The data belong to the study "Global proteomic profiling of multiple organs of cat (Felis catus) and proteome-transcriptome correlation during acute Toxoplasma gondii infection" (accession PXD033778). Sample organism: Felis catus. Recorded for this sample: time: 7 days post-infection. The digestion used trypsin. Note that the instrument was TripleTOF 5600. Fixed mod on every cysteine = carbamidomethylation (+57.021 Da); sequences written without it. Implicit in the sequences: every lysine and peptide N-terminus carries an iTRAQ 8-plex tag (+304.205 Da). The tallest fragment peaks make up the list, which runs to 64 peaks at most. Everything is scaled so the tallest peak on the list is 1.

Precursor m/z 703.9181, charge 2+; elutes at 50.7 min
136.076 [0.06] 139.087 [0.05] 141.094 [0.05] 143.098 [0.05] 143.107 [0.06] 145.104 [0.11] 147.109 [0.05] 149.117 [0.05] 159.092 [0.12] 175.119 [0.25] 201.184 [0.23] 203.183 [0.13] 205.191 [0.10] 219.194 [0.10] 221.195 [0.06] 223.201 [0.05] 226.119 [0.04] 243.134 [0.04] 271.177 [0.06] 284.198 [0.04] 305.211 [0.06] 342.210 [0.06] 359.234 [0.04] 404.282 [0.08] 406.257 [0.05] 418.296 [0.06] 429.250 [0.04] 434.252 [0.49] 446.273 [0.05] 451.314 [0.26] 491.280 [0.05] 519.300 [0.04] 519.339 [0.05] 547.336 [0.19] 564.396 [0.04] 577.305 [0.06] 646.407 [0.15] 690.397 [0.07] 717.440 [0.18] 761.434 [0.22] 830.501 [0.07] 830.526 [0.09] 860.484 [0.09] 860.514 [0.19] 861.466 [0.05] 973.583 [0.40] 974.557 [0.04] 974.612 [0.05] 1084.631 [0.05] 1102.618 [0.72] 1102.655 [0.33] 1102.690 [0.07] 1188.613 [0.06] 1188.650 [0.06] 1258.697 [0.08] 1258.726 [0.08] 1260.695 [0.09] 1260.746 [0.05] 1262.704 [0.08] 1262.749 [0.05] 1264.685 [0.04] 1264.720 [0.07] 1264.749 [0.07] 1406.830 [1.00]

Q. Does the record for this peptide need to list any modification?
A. Modifications to report: none.

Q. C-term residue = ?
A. R, arginine.

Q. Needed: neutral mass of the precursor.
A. From (m/z − 1.00728) × 2 we get 1405.822 Da.

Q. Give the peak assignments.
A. y1 at 175.119; y3 at 359.234; y4 at 446.273; y5 at 577.305; y6 at 690.397; y7 at 761.434; y8 at 860.514; y9 at 973.583; b1 at 434.252; b2 at 547.336; b3 at 646.407; b4 at 717.440; b5 at 830.526; y2-NH3 at 271.177; y3-NH3 at 342.210; y4-NH3 at 429.250; a1 at 406.257; a2 at 519.339; p at 1406.830; internal-LVA at 284.198; whole tag at 305.211

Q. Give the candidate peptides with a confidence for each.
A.
1. ELVALMSAIR, very strong

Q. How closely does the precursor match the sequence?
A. The theoretical m/z is 703.9208, which gives an error of -3.8 ppm.

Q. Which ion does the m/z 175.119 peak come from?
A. At m/z 175.119 the ion is y1, which denotes the last residue (R), charge 1+.

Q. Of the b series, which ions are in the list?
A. b1, b2, b3, b4 and b5.